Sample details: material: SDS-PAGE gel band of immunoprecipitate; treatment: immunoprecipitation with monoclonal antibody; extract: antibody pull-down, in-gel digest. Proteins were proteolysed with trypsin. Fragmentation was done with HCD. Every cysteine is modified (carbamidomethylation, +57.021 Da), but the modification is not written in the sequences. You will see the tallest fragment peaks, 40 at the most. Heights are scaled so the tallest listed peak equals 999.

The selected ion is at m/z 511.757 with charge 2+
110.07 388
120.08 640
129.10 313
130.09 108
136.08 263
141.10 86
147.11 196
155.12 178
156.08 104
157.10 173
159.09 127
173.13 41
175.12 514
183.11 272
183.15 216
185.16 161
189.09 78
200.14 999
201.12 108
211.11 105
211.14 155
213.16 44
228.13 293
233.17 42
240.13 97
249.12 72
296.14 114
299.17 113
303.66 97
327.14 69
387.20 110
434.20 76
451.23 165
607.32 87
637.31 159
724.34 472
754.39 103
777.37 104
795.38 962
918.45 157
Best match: NLASWFER (secure)
Mods: none; Formula: C47H67N13O13; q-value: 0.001; Protein's organism: Homo sapiens; Residues the ladder does not order: N1-L2, F6-E7
Identified fragments: 200.14 (a(2)), 795.38 (y(6)), 120.08 (imm F), 175.12 (y(1)), 724.34 (y(5)), 228.13 (b(2)), 451.23 (y(3)), 637.31 (y(4)), 159.09 (imm W), 299.17 (b(3)), 211.11 (b(2)-NH3), 777.37 (y(6)-H2O), 434.20 (y(3)-NH3)